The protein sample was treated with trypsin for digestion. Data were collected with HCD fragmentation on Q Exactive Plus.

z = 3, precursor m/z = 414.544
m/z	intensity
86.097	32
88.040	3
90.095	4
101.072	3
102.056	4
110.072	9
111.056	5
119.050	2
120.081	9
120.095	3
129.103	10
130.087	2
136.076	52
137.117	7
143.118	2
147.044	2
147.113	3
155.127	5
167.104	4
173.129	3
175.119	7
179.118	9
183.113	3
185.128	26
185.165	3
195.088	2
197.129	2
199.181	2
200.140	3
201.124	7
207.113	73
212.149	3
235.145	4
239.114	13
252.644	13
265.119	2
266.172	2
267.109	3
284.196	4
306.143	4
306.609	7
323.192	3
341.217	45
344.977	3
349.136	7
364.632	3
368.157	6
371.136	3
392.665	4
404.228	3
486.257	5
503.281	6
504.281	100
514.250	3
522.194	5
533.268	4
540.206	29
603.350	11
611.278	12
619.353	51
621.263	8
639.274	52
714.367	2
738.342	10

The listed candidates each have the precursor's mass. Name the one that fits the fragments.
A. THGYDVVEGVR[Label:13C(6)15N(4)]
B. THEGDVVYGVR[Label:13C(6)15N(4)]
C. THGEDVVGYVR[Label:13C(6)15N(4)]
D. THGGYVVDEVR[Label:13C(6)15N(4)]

B, which is THEGDVVYGVR[Label:13C(6)15N(4)]. The b and y ions that match come to 4 for A, 11 for B, 9 for C and 4 for D.

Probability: 99%
Peak assignments: 88.040 is imm D, 102.056 is imm E, 110.072 is imm H, 111.056 is b2-H2O²⁺, 136.076 is imm Y, 185.128 is y1, 239.114 is b2, 252.644 is y4²⁺, 267.109 is internal-HE, 284.196 is y2, 341.217 is y3, 368.157 is b3, 504.281 is y4, 522.194 is b5-H2O, 540.206 is b5, 603.350 is y5, 611.278 is a6, 621.263 is b6-H2O, 639.274 is b6, 738.342 is b7